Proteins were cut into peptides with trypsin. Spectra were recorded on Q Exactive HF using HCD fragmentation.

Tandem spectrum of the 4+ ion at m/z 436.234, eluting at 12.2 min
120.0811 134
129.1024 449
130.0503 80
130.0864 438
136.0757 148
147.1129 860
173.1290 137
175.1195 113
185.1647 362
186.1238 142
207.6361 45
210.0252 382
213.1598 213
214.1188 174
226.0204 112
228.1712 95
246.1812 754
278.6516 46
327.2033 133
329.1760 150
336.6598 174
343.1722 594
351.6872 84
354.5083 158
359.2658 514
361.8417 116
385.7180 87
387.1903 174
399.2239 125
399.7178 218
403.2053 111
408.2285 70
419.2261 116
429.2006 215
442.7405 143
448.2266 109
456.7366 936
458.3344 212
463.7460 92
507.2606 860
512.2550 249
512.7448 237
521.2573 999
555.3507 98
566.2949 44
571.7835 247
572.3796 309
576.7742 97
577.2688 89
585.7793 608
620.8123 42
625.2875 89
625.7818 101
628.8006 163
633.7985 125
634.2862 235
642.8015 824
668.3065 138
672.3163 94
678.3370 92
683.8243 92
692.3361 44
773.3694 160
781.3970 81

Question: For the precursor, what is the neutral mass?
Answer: Take the m/z, subtract 1.00728, multiply what remains by 4, and you get 1740.907 Da.

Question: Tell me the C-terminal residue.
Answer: Residue: lysine (K).

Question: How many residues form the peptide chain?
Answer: Length: 14 residues.

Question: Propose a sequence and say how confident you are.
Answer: {"DRRQEINEENVIVK": 0.99}

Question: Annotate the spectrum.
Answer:
147.1129 → y1
246.1812 → y2
359.2658 → y3
458.3344 → y4
572.3796 → y5
278.6516 → b4++
343.1722 → b5++
399.7178 → b6++
456.7366 → b7++
521.2573 → b8++
585.7793 → b9++
642.8015 → b10++
692.3361 → b11++
129.1024 → y1-H2O
130.0864 → y1-NH3
228.1712 → y2-H2O
555.3507 → y5-NH3
668.3065 → b5-NH3
781.3970 → b6-NH3
448.2266 → b7-NH3++
512.2550 → b8-H2O++
512.7448 → b8-NH3++
576.7742 → b9-H2O++
577.2688 → b9-NH3++
633.7985 → b10-H2O++
634.2862 → b10-NH3++
683.8243 → b11-NH3++
185.1647 → int(VI-CO)
186.1238 → int(NV-CO)
213.1598 → int(VI)
214.1188 → int(NV)
327.2033 → int(NVI)